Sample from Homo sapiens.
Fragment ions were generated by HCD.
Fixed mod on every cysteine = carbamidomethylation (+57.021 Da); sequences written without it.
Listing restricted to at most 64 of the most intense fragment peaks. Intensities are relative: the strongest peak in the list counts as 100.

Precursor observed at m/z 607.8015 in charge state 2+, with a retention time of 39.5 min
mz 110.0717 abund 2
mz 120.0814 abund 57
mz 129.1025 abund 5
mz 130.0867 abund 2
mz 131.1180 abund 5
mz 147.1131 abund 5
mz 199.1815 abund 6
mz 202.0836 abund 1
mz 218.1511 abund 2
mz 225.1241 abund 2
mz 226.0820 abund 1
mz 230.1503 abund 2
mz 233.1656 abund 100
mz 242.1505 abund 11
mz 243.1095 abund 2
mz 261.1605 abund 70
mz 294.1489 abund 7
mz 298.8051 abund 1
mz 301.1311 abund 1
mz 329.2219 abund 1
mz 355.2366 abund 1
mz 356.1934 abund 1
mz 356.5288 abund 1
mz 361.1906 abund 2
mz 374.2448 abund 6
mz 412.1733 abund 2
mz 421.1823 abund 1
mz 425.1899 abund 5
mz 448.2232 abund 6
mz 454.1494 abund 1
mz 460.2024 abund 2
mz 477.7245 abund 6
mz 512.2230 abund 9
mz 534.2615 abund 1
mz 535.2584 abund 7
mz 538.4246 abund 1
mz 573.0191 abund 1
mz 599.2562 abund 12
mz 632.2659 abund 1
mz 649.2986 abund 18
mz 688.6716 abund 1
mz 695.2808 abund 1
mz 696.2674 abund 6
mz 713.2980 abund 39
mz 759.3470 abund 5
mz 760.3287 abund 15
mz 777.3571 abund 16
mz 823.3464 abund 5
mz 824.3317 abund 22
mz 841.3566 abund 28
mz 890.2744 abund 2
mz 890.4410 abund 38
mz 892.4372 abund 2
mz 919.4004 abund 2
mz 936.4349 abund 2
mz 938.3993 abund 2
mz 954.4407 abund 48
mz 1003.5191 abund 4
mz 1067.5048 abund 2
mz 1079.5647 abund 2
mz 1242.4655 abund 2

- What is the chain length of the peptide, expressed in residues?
  10 residues long.

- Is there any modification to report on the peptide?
  Yes, the peptide bears oxidation on M9.

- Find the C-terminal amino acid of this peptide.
  Lysine, written K.

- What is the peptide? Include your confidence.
  FLLQNSSMM(+15.99)K (95%)

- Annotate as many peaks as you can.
  120.0814 imm(F), 129.1025 y1-H2O+, 130.0867 y1-NH3+, 147.1131 y1+, 202.0836 int. NS, 230.1503 y2-CH4SO+, 233.1656 a2+, 242.1505 int. LQ, 243.1095 int. QN, 261.1605 b2+, 294.1489 y2+, 355.2366 int. LLQ, 356.1934 int. LQN, 361.1906 y3-CH4SO+, 374.2448 b3+, 412.1733 y7-H2O++, 421.1823 y7++, 425.1899 y3+, 448.2232 y4-CH4SO+, 477.7245 y8++, 512.2230 y4+, 534.2615 y9++, 535.2584 y5-CH4SO+, 599.2562 y5+, 649.2986 y6-CH4SO+, 695.2808 y6-H2O+, 696.2674 y6-NH3+, 713.2980 y6+, 777.3571 y7-CH4SO+, 823.3464 y7-H2O+, 824.3317 y7-NH3+, 841.3566 y7+, 890.4410 y8-CH4SO+, 936.4349 y8-H2O+, 954.4407 y8+

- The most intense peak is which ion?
  The annotation at m/z 233.1656 is a2+, which stands for the first 2 residues (FL), charge 1+, minus CO.

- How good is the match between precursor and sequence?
  theoretical_mz=607.7990; error=+4.1 ppm.

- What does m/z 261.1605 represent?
  Peak m/z 261.1605 -> b2+: the first 2 residues (FL), charge 1+.